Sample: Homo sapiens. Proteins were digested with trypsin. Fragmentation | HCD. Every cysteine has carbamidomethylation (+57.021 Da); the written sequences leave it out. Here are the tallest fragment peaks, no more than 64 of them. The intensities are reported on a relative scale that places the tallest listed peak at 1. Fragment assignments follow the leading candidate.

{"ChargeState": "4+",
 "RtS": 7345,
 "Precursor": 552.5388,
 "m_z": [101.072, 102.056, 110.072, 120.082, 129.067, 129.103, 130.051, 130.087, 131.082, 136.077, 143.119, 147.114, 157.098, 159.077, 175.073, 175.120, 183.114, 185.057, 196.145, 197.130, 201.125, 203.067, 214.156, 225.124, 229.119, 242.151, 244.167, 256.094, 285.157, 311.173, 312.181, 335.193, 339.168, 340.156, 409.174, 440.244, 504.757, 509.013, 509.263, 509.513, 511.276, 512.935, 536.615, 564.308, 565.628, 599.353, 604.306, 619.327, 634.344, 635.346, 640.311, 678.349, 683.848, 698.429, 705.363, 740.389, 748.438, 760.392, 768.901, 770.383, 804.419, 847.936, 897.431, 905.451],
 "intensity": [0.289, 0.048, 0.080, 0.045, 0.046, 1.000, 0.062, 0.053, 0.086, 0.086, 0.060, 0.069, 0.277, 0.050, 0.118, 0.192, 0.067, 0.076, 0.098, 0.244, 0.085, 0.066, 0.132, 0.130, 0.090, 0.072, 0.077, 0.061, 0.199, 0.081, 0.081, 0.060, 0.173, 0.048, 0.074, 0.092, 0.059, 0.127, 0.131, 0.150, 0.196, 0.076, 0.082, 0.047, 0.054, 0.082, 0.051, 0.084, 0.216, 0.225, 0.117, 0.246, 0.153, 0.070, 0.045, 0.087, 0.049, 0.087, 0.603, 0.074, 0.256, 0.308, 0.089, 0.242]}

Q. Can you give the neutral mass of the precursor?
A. The value is 2206.126 Da, the product of (m/z − 1.00728) and 4.

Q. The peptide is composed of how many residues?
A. Length: 20 residues.

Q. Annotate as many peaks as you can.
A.
y1 +R 175.12
y2 +H 312.18
y4 +AQ 511.28
y10++ 619.33
y11++ +E 683.85
y12++ +L 740.39
y13++ +G 768.90
y13+++ 512.94
y14++ +A 804.42
y14+++ 536.62
y15++ +S 847.94
y15+++ 565.63
y16++ +D 905.45
b2 +GV 157.10
b3 +Q 285.16
b19+++ 678.35
y13-NH3++ 760.39
a2 129.10
internal AG 129.07
internal SA-CO 131.08
internal SA 159.08
internal DS-CO 175.07
internal DS-H2O 185.06
internal LD-CO 201.13
internal DS 203.07
internal QL-CO 214.16
internal LD 229.12
internal QL 242.15
imm(Q) 101.07
imm(E) 102.06
imm(H) 110.07

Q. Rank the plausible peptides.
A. GVQLDSAGLERLAQEEAQHR (prob. 99%)

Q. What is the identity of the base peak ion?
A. m/z 129.103: a2, the first 2 residues (GV), charge 1+, minus CO.